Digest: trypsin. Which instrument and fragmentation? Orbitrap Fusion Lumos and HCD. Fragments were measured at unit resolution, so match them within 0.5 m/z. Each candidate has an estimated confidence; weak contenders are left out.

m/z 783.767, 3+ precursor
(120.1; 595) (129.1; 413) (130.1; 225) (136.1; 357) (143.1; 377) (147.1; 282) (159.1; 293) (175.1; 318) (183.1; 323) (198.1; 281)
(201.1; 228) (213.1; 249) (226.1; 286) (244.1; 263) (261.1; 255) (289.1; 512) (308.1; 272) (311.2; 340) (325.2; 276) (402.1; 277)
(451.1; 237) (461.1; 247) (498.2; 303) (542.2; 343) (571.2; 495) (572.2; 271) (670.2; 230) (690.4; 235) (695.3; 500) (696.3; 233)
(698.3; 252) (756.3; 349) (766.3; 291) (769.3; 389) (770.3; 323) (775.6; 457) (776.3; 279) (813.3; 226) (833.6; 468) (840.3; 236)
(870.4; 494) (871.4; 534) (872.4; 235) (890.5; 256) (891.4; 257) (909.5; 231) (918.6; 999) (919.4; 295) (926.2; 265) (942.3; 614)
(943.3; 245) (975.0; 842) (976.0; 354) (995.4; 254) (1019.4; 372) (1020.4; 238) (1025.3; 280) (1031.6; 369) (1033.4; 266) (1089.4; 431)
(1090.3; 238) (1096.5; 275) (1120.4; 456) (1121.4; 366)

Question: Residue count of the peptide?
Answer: A total of 21 residues.

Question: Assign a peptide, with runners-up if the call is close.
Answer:
- KDLPQIPVQPISYGDAEPLLR (almost certain)

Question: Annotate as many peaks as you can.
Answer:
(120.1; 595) [unknown] (129.1; 413) [unknown] (130.1; 225) [unknown] (136.1; 357) [immonium Y] (143.1; 377) [unknown] (147.1; 282) [unknown] (159.1; 293) [unknown] (175.1; 318) [y1] (183.1; 323) [unknown] (198.1; 281) [unknown]
(201.1; 228) [y3++] (213.1; 249) [unknown] (226.1; 286) [b2-H2O] (244.1; 263) [b2] (261.1; 255) [unknown] (289.1; 512) [unknown] (308.1; 272) [unknown] (311.2; 340) [unknown] (325.2; 276) [unknown] (402.1; 277) [unknown]
(451.1; 237) [unknown] (461.1; 247) [unknown] (498.2; 303) [y4] (542.2; 343) [unknown] (571.2; 495) [unknown] (572.2; 271) [unknown] (670.2; 230) [unknown] (690.4; 235) [unknown] (695.3; 500) [b6] (696.3; 233) [b6 13C]
(698.3; 252) [y6] (756.3; 349) [unknown] (766.3; 291) [unknown] (769.3; 389) [b14++] (770.3; 323) [unknown] (775.6; 457) [unknown] (776.3; 279) [unknown] (813.3; 226) [y7] (833.6; 468) [unknown] (840.3; 236) [unknown]
(870.4; 494) [y8] (871.4; 534) [unknown] (872.4; 235) [unknown] (890.5; 256) [unknown] (891.4; 257) [b8] (909.5; 231) [unknown] (918.6; 999) [unknown] (919.4; 295) [unknown] (926.2; 265) [b17++] (942.3; 614) [unknown]
(943.3; 245) [unknown] (975.0; 842) [b18++] (976.0; 354) [unknown] (995.4; 254) [unknown] (1019.4; 372) [b9] (1020.4; 238) [b9 13C] (1025.3; 280) [unknown] (1031.6; 369) [b19++] (1033.4; 266) [y9] (1089.4; 431) [unknown]
(1090.3; 238) [unknown] (1096.5; 275) [unknown] (1120.4; 456) [y10] (1121.4; 366) [y10 13C]

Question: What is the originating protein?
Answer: glutamate carboxypeptidase II (A0A913XDC6), residues 286 to 306.